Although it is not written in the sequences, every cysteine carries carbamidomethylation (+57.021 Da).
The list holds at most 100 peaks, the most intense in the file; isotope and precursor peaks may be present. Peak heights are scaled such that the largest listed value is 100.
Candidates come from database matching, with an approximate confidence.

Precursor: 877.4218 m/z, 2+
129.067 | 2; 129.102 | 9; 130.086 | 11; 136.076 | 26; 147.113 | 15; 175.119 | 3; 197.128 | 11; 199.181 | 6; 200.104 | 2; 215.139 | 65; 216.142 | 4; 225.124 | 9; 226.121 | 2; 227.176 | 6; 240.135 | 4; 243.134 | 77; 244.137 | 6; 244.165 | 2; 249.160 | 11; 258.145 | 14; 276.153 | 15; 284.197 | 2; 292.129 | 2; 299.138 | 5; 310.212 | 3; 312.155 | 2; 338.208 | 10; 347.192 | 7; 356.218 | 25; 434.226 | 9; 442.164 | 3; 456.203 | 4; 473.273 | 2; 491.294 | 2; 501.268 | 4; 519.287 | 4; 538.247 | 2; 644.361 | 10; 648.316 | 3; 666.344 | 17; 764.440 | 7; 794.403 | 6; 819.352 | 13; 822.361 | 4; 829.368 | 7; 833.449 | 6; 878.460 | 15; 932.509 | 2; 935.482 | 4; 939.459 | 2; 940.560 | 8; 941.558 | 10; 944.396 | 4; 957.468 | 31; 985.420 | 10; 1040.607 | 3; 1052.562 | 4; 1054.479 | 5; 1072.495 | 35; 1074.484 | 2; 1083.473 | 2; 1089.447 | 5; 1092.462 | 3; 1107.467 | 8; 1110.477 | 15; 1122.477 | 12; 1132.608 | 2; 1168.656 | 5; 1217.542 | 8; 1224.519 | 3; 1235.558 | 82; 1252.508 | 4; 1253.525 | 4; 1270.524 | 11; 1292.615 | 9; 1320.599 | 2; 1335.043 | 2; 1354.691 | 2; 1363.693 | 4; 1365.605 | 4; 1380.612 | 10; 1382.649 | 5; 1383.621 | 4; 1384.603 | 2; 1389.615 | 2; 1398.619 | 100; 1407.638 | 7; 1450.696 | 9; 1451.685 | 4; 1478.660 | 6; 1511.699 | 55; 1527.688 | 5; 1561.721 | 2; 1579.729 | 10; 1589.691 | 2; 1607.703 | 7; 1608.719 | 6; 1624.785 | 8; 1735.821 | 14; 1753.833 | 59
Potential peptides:
1. ELLYYDYQPLSAEK plus a sodium ion in place of a proton (+21.982 Da), site not determined: 0.90
Peak annotations: y1 = 147.113 | y2 = 276.153 | y3 = 347.192 | y4 = 434.226 | y6 = 644.361 | y8 = 935.482 | y9 = 1072.495 | y10 = 1235.558 | y11 = 1398.619 | y12 = 1511.699 | y13 = 1624.785 | b2 = 243.134 | b3 = 356.218 | b4 = 519.287 | b6 = 819.352 | b8 = 1110.477 | b10 = 1320.599 | b11 = 1407.638 | b12 = 1478.660 | b13 = 1607.703 | y1-H2O = 129.102 | y1-NH3 = 130.086 | y2-H2O = 258.145 | y9-H2O = 1054.479 | y10-H2O = 1217.542 | y11-H2O = 1380.612 | b2-H2O = 225.124 | b3-H2O = 338.208 | b4-H2O = 501.268 | b8-H2O = 1092.462 | b11-H2O = 1389.615 | b13-H2O = 1589.691 | a2 = 215.139 | a10 = 1292.615 | a13 = 1579.729 | prec = 1753.833 | LL-CO internal = 199.181 | LL internal = 227.176 | YQ internal = 292.129 | immonium Y = 136.076 | a2 iso1 = 216.142 | b2 iso1 = 244.137 | b13 iso1 = 1608.719

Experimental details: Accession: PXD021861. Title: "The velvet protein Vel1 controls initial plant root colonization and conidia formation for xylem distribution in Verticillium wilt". Sample: Verticillium dahliae JR2. The study characterises the four velvet proteins of the plant-pathogenic fungus Verticillium dahliae (Vel1, Vel2, Vel3, Vos1) in development, secondary metabolism and tomato infection. For the proteomics part, GFP-tagged velvet proteins were affinity-purified from vegetative mycelium with GFP-Trap beads and compared with free GFP and wild-type controls to find interaction partners. The sample: strain: JR2; material: mycelium; medium: potato dextrose medium; time: 72 h growth; extract: GFP-Trap affinity pull-down. The proteins were cleaved with trypsin. Instrument used: Q Exactive HF. Processing: isotope clusters collapsed and converted to charge 1; other peaks left as measured.